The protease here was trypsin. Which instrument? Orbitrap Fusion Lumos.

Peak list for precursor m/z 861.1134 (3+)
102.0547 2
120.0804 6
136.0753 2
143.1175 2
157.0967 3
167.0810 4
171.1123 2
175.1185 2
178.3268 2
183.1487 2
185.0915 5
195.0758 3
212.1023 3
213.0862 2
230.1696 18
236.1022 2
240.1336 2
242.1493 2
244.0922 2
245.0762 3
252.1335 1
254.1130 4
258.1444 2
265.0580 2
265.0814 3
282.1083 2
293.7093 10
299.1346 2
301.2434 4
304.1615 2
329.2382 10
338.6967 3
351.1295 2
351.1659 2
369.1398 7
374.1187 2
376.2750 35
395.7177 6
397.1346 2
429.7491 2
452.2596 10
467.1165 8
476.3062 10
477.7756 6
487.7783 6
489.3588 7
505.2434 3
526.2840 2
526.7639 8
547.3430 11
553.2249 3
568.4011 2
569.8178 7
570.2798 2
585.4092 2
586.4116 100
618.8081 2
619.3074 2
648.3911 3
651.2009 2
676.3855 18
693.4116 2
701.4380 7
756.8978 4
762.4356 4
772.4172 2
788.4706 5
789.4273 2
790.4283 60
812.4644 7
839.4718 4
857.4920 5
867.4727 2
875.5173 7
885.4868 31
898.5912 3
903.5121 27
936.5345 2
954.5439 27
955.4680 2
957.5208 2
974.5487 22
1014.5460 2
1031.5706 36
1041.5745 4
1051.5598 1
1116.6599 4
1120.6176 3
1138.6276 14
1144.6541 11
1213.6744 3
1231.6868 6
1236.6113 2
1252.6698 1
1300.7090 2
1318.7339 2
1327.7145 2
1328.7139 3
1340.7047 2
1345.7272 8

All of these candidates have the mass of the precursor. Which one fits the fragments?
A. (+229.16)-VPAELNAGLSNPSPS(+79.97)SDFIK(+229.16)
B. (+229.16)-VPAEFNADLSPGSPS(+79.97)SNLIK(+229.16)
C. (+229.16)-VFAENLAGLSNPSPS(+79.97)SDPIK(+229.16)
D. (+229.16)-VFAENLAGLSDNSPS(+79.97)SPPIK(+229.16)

C - (+229.16)-VFAENLAGLSNPSPS(+79.97)SDPIK(+229.16). Per candidate, the matched b and y ions number 3 for A, 3 for B, 22 for C and 14 for D.

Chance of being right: 95%
Peak identities:
- 102.05: immonium E
- 120.08: immonium F
- 143.12: internal-GL-CO
- 157.10: internal-PS-CO
- 167.08: internal-PS-H2O
- 171.11: internal-GL
- 185.09: internal-PS
- 212.10: internal-NP
- 213.09: internal-DP
- 230.17: tag ion
- 240.13: internal-GLS-H2O
- 242.15: internal-LAG
- 244.09: internal-EN
- 258.14: internal-GLS
- 265.06: internal-PS(+79.97)
- 293.71: y3 2+
- 299.13: internal-SNP
- 301.24: a1
- 329.24: b1
- 376.28: y1
- 467.12: internal-PS(+79.97)SD
- 476.31: b2
- 477.78: y7-H3PO4 2+
- 489.36: y2
- 526.76: y7 2+
- 547.34: b3
- 568.40: y3-H2O
- 569.82: y9-H3PO4 2+
- 570.28: y8 2+
- 586.41: y3
- 618.81: y9 2+
- 619.31: y9 2+ isotope
- 648.39: a4
- 651.20: internal-PSPS(+79.97)SD
- 676.39: b4
- 701.44: y4
- 762.44: a5
- 772.42: b5-H2O
- 788.47: y5
- 790.43: b5
- 857.49: y6-H3PO4
- 875.52: a6
- 903.51: b6
- 954.54: y7-H3PO4
- 955.47: y6
- 957.52: b7-NH3
- 974.55: b7
- 1014.55: b8-NH3
- 1031.57: b8
- 1041.57: y8-H3PO4
- 1116.66: a9
- 1138.63: y9-H3PO4
- 1144.65: b9
- 1213.67: b10-H2O
- 1231.69: b10
- 1236.61: y9
- 1252.67: y10-H3PO4
- 1327.71: b11-H2O
- 1328.71: b11-NH3
- 1345.73: b11